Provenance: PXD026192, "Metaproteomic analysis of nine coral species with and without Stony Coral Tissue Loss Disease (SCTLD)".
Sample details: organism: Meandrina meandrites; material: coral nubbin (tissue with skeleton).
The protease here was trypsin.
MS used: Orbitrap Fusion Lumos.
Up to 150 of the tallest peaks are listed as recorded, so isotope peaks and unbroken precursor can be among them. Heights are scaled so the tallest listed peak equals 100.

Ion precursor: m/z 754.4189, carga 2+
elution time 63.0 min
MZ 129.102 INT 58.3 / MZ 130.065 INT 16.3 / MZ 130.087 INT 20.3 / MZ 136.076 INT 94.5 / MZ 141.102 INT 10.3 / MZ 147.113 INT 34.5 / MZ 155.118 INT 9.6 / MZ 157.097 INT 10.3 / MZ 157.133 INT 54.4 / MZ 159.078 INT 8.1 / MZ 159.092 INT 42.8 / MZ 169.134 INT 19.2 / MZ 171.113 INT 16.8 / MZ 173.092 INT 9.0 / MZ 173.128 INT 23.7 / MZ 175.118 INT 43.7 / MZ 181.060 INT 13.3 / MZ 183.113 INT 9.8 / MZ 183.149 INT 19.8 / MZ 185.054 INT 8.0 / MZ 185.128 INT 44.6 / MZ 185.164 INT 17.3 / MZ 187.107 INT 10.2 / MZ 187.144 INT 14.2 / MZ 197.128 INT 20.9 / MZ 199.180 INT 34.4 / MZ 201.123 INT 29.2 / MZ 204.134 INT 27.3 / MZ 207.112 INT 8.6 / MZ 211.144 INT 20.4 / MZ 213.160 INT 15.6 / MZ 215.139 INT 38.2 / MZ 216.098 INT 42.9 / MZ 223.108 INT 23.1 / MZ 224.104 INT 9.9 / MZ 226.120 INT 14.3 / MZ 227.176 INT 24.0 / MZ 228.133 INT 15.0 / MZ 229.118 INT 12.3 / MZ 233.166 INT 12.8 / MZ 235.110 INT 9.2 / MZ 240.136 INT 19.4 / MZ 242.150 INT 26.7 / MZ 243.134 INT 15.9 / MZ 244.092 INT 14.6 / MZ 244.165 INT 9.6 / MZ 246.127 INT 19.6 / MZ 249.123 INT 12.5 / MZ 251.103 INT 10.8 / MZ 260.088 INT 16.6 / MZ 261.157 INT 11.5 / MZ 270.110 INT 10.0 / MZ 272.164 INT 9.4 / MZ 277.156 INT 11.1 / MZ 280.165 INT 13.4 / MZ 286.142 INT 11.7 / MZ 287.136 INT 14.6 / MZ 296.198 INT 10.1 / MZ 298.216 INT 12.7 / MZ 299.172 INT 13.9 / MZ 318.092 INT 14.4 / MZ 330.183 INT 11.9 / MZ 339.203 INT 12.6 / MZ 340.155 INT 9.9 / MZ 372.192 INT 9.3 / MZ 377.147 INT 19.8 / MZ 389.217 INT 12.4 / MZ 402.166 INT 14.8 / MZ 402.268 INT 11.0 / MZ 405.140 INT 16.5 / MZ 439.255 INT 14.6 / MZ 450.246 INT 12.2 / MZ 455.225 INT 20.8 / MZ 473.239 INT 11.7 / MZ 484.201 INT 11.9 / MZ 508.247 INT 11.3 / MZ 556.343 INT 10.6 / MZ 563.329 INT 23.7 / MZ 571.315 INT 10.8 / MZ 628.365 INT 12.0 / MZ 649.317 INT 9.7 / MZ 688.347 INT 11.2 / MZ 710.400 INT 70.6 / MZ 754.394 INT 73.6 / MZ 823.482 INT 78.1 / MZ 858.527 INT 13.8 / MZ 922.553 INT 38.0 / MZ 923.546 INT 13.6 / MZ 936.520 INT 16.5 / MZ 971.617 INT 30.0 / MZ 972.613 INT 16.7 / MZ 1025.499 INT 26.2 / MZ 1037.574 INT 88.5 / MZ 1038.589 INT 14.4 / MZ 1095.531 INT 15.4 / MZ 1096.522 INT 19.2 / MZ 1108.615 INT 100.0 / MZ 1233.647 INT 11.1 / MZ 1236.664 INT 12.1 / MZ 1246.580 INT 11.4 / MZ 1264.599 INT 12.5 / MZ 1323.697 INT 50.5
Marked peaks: a2 = 157.133; y1 = 175.118; b2 = 185.128; a3 = 244.165; b3 = 272.164; int(ADV) = 286.142; int(SQA) = 287.136; int(LFGA) = 389.217; y4 = 450.246; y5 = 563.329; y6 = 710.400; y7 = 823.482; y8 = 922.553; y9 = 1037.574; y10 = 1108.615; y11 = 1236.664; y12 = 1323.697
Candidate peptides:
- ALSQADVIFLFGAR | firm, 99%
Precursor error: +2.5 ppm; Backbone bonds with an ion: 10 of 13; Order not fixed by the main ion series: A1-L2, F11-A13